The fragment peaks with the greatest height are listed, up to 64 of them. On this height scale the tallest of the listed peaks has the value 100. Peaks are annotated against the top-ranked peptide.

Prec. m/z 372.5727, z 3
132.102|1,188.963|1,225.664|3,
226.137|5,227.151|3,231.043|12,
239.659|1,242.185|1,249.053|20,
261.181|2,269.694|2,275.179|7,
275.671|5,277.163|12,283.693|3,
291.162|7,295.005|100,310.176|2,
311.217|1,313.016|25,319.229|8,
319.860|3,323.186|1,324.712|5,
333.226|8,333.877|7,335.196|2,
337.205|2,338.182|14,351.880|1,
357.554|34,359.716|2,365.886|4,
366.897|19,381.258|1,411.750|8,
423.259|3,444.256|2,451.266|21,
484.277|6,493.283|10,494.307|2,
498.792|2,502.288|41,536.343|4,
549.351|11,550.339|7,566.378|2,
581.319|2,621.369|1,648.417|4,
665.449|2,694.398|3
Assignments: 338.182 y2; 451.266 y3; 226.137 y3 2+; 550.339 y4; 275.671 y4 2+; 621.369 y5; 359.716 y6 2+; 494.307 y8 2+; 566.378 b5; 283.693 b5 2+; 665.449 b6; 333.226 b6 2+; 381.258 b3-NH3; 239.659 b4-NH3 2+; 549.351 b5-NH3; 275.179 b5-NH3 2+; 648.417 b6-NH3; 324.712 b6-NH3 2+; 366.897 precursor-NH3 3+
Call: KRIPAVIYR (99%)
Monoisotopic mass: 1114.6975 Da
Precursor mass error: -1.1 ppm
Cleavages seen: 6 of 8
Source protein: Phosphatidylinositol-3,5-bisphosphate 3-phosphatase MTMR3 (MTMR3, Q13615)
Species: Homo sapiens
Measured neutral mass: 1114.696 Da

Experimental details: The sample under study is from Homo sapiens. Experimental condition: material: peripheral blood mononuclear cells; clinical group: acute myeloid leukemia; extract: HLA-bound peptides (immunoprecipitation). Undigested sample; no protease applied. Fragmentation technique: CID.